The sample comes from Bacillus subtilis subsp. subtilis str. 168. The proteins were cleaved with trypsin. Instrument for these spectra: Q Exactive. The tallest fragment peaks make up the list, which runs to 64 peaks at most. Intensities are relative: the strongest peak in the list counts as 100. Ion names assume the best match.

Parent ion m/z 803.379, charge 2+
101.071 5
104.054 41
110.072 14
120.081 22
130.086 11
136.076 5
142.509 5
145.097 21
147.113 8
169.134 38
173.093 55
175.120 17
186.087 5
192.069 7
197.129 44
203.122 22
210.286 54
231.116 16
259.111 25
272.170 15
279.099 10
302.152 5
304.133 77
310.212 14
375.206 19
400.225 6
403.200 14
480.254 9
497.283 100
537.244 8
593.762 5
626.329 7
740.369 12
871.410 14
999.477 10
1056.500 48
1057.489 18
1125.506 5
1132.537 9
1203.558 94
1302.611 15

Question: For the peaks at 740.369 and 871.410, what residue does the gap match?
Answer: The residue mass of methionine (M) is 131.040, which matches the gap of 131.041.

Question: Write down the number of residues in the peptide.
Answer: Residues: 15.

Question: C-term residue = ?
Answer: Arginine, symbol R.

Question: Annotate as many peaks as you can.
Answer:
  175.120 y1
  400.225 y4
  497.283 y5
  626.329 y6
  740.369 y7
  871.410 y8
  999.477 y9
  1056.500 y10
  1203.558 y11
  1302.611 y12
  173.093 b2
  304.133 b3
  403.200 b4
  480.254 y5-NH3
  593.762 y11-NH3++
  145.097 a2
  375.206 a4
  186.087 internal GQ
  203.122 internal MV-CO
  231.116 internal MV
  302.152 internal AMV
  101.071 imm Q
  104.054 imm M
  120.081 imm F

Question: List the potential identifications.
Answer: TAMVFGQMNEPPGAR - near certain

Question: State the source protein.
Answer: ATP synthase subunit beta (atpD, P37809), residues 211 to 225.

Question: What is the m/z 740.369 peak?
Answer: The signal at m/z 740.369 corresponds to y7, namely the last 7 residues (NEPPGAR), charge 1+.